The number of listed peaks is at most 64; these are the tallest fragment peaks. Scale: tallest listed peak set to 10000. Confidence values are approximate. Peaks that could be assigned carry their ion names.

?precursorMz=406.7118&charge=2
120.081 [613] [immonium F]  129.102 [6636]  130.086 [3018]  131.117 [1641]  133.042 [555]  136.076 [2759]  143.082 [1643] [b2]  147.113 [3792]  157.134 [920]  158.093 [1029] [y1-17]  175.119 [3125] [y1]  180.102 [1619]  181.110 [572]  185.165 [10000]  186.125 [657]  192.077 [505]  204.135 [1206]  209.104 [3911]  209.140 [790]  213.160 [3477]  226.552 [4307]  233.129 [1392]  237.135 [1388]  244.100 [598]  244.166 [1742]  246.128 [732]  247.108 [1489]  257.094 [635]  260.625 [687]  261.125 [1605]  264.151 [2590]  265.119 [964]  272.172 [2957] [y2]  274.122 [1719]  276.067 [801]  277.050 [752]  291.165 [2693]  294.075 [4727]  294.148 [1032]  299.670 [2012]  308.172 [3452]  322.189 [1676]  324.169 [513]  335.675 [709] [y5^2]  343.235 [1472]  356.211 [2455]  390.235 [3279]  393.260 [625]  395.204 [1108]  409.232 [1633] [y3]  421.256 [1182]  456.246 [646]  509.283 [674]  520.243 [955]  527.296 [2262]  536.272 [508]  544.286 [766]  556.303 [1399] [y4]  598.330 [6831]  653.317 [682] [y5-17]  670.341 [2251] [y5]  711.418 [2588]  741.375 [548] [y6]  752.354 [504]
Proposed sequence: AANFHPR
Reliability: very likely, 90%
Calculated mass: 811.4089 Da
Intensity explained: 14%
Bonds covered: 6 of 6
Probable second peptide in the scan: VLAHVSGK, charge 2, m/z 405.75; its peaks: y1 = 147.113 | y2 = 204.135 | b2 = 213.160 | y3 = 291.165 | y4 = 390.235 | b4 = 421.256 | y5 = 527.296 | y6 = 598.330 | y7 = 711.418

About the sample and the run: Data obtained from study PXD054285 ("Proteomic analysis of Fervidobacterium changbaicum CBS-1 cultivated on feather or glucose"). This one is from Fervidobacterium changbaicum. Sample conditions: strain: CBS-1; genome: CP026721. The digesting enzyme was trypsin. Tandem mass spectra were obtained on Orbitrap Exploris 480.